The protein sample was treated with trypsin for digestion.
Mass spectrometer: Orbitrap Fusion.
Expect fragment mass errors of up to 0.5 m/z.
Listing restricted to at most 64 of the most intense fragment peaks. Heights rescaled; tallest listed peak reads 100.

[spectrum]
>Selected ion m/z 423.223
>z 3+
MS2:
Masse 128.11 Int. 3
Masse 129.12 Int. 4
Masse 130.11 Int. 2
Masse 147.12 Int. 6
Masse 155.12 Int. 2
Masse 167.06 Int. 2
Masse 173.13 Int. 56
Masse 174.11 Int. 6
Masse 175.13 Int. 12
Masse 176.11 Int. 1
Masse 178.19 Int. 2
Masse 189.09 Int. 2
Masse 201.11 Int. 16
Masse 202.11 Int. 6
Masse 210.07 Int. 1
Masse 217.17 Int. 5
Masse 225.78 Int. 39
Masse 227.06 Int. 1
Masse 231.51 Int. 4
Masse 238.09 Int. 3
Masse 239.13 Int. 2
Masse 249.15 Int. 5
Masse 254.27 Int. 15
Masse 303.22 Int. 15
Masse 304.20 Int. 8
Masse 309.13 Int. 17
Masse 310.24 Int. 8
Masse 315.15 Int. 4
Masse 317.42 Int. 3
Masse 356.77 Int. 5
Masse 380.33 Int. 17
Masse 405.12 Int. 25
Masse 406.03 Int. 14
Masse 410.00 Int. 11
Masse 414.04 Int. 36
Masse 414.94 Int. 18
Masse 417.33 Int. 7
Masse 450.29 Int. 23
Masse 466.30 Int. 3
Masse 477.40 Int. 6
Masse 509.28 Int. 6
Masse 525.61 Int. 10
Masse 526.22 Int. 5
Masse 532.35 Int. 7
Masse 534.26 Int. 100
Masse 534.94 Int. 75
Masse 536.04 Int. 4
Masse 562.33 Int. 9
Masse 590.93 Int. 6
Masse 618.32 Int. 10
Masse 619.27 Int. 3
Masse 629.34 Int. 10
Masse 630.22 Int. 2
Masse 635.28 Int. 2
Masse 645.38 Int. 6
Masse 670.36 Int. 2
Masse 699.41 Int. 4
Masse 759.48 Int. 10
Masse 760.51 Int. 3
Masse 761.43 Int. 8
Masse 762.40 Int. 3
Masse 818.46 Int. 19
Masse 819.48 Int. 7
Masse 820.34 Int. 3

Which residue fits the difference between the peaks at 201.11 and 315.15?
The interval measures 114.04 and matches asparagine (N), residue mass 114.04.

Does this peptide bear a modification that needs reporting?
Yes. To be listed: carbamidomethylation on H4.

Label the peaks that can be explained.
175.13 -> y(1) +R, 303.22 -> y(2) +K, 450.29 -> y(3) +F, 225.78 -> y(3)^2, 759.48 -> y(6) +PPD, 380.33 -> y(6)^2, 477.40 -> y(7)^2 +H(cam), 534.26 -> y(8)^2 +N, 590.93 -> y(9)^2 +I, 201.11 -> b(2) +SI, 315.15 -> b(3) +N, 509.28 -> b(4) +H(cam), 818.46 -> b(7) +PPD, 410.00 -> b(7)^2, 645.38 -> y(5)-NH3, 173.13 -> a(2), 760.51 -> y(6)+i, 819.48 -> b(7)+i

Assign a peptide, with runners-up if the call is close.
1. SINH(cam)PPDFKR - 0.90

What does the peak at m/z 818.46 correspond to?
The ion b(7) gives the peak at m/z 818.46; it corresponds to the first 7 residues (SINHPPD), charge 1+.

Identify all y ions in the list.
y1, y2, y3, y6, y7, y8 and y9.